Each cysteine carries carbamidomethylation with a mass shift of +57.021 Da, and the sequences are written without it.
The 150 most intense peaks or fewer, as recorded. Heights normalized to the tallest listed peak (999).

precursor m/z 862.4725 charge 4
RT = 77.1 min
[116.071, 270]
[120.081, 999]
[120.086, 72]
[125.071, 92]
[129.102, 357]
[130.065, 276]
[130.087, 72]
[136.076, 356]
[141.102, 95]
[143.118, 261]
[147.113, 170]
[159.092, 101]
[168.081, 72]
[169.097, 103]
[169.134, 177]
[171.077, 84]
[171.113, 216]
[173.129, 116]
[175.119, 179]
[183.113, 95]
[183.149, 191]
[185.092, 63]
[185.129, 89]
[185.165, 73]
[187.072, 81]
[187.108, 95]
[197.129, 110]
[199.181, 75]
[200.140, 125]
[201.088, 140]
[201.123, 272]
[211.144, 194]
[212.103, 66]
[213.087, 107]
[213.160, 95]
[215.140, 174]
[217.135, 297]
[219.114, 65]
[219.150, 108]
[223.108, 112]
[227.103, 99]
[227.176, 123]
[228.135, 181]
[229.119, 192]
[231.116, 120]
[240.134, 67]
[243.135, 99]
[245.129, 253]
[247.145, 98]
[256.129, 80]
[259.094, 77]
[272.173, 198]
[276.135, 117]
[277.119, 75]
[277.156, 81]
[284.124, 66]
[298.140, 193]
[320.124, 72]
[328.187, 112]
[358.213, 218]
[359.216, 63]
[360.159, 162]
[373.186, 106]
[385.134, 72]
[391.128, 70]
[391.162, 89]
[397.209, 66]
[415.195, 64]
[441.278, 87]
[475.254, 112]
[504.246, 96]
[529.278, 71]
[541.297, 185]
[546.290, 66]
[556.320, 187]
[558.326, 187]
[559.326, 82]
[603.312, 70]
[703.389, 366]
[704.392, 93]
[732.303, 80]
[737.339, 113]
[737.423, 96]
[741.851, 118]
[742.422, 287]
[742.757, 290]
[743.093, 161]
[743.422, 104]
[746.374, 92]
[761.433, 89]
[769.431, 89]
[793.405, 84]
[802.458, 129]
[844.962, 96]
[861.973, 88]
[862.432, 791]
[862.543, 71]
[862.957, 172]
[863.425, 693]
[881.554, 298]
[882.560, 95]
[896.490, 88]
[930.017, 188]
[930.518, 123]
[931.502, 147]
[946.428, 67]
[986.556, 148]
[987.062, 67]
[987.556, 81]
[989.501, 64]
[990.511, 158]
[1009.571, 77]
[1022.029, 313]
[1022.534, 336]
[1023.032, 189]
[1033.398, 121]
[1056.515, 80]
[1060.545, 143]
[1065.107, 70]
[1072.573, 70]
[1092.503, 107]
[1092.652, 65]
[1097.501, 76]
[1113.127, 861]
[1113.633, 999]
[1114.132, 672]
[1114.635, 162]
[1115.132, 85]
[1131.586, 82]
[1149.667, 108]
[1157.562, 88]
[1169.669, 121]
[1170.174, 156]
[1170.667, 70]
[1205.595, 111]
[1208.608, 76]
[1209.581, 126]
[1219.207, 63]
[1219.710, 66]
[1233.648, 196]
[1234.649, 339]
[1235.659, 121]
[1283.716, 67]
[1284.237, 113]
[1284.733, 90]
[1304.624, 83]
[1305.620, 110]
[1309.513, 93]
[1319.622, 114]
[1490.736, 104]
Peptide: IMDFGAFVEVIPGVLGLSGKEGLVHISQLAHGR
Match confidence: 0.90
Modified residues: none | Chemical formula: C157H252N42O43S | Intensity explained: 31% | Neutral mass: 3445.861 Da | Residues whose order the peaks leave open: I1-M2, F4-V8, P12-V14, G16-L17, S18-H31
Peak annotations: 120.081 immonium F, 175.119 y1+, 217.135 a2+, 245.129 b2+, 276.135 internal-FGA, 320.124 internal-DFG, 328.187 internal-VEV, 360.159 b3+, 391.162 internal-DFGA, 475.254 internal-FVEV, 742.422 y22+++, 742.757 y22+++ iso1, 743.093 y22+++ iso2, 743.422 y22+++ iso3, 844.962 y16++, 930.017 y18++, 930.518 y18++ iso1, 986.556 y19++, 987.062 y19++ iso1, 987.556 y19++ iso2, 1072.573 b31+++, 1113.127 y22++, 1113.633 y22++ iso1, 1114.132 y22++ iso2, 1114.635 y22++ iso3, 1169.669 y23++, 1170.174 y23++ iso1, 1170.667 y23++ iso2, 1219.207 y24++, 1219.710 y24++ iso1, 1283.716 y25++

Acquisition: The digest was prepared with trypsin. Mass spectrometer Orbitrap Exploris 480, fragmentation HCD.